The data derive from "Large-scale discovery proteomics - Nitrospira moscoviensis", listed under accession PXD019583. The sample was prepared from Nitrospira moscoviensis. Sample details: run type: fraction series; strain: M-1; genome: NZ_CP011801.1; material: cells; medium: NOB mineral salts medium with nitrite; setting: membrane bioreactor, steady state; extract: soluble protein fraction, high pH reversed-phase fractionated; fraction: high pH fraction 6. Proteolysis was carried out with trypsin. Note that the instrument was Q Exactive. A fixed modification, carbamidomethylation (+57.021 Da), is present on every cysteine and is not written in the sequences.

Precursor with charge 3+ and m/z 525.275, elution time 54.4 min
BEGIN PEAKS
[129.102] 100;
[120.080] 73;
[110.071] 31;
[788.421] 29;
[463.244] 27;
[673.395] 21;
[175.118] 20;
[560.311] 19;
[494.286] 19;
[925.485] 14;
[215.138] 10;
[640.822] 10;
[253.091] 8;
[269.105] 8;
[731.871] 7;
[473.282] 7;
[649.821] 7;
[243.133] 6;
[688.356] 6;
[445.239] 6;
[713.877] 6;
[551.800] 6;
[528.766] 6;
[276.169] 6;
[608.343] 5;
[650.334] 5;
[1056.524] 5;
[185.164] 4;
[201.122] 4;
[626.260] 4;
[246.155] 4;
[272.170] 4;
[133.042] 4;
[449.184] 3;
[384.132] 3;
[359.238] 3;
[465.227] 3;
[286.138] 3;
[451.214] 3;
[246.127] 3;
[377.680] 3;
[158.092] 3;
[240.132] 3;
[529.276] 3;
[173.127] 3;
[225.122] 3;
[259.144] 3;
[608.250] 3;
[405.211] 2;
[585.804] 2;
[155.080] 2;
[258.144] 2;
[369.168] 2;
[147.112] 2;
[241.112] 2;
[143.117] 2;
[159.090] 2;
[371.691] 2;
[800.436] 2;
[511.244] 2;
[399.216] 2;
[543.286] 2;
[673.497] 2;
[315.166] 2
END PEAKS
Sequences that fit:
- FKELMHDLSNIAR (confidence 99%)
Calculated monoisotopic mass: 1572.8082 Da
Explained intensity: 62%
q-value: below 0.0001
Order taken from the database: none
Peak labels:
| m/z | ion |
|---|---|
| 110.071 | imm. H |
| 120.080 | imm. F |
| 158.092 | y1-NH3 |
| 173.127 | int. LS-CO |
| 175.118 | y1 |
| 201.122 | int. LS |
| 215.138 | int. EL-CO |
| 225.122 | int. EL-H2O |
| 240.132 | int. KE-H2O |
| 241.112 | int. MH-CO |
| 243.133 | int. EL |
| 246.155 | y2 |
| 253.091 | int. HD |
| 258.144 | int. KE |
| 259.144 | b2-NH3 |
| 269.105 | int. MH |
| 276.169 | b2 |
| 315.166 | int. LSN |
| 359.238 | y3 |
| 384.132 | int. MHD |
| 405.211 | b3 |
| 451.214 | b7²⁺ |
| 463.244 | y8²⁺ |
| 473.282 | y4 |
| 528.766 | y9²⁺ |
| 543.286 | y5-NH3 |
| 560.311 | y5 |
| 640.822 | y11-H2O²⁺ |
| 649.821 | y11²⁺ |
| 673.395 | y6 |
| 713.877 | y12²⁺ |
| 788.421 | y7 |
| 925.485 | y8 |
| 1056.524 | y9 |